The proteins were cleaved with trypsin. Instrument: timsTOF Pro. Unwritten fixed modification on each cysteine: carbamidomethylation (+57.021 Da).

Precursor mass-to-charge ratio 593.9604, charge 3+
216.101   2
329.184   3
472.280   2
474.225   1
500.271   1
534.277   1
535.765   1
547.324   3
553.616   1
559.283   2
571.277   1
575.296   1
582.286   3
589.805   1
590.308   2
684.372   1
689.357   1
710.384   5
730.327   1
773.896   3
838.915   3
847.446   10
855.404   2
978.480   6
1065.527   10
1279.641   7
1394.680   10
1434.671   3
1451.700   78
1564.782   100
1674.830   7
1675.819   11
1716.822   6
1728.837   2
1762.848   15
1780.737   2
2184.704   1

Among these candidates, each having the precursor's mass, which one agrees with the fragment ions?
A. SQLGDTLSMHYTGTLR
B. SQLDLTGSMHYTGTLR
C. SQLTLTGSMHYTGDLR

Answer: A

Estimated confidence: confident, 99%
Fragment ions: 216.10 = b(2)+; 329.18 = b(3)+; 547.32 = y(5)+; 589.81 = y(10)++; 710.38 = y(6)+; 773.90 = y(14)-H2O++; 847.45 = y(7)+; 978.48 = y(8)+; 1065.53 = y(9)+; 1279.64 = y(11)+; 1394.68 = y(12)+; 1434.67 = y(13)-NH3+; 1451.70 = y(13)+; 1564.78 = y(14)+; 1674.83 = y(15)-H2O+; 1675.82 = y(15)-NH3+